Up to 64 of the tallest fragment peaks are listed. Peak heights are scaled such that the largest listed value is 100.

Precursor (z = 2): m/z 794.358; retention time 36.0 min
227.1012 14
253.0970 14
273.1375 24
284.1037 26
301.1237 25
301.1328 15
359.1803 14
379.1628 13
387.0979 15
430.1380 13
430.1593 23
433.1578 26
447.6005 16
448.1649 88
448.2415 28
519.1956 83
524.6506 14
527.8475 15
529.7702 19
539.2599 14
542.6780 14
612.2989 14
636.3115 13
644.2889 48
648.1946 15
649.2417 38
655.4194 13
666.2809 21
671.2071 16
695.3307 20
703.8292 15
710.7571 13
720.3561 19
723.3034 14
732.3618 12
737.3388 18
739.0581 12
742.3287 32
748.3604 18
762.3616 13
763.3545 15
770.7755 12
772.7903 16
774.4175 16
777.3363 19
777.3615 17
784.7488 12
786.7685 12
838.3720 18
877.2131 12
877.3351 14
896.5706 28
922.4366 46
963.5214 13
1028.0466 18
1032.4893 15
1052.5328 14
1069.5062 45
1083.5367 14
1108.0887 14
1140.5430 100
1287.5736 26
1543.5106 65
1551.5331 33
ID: NWM(ox)AFGAGAQESFR
ID confidence: 90%
Chemical formula: C70H98N20O21S
Calculated monoisotopic mass: 1586.6936 Da
Bonds covered: 6 of 13
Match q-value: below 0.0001
Taxon: Caulobacter vibrioides
Measured neutral mass: 1586.701 Da
Order not fixed by the main ion series: A7-R14
Matched peaks:
mz,ion
273.1375,a2
284.1037,b2-17
301.1328,b2
430.1593,b3-18
448.1649,b3
519.1956,b4
644.2889,y12^2
649.2417,b5-17
666.2809,b5
723.3034,b6
737.3388,y13^2
777.3615,y7-17
922.4366,y9
1069.5062,y10
1140.5430,y11
1287.5736,y12

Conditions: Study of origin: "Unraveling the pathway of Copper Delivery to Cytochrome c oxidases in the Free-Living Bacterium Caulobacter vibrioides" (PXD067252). In terms of species, the sample is from Caulobacter vibrioides NA1000. Experimental condition: strain: NA1000; material: whole cells. Proteins were digested with trypsin. Data were collected on timsTOF Pro.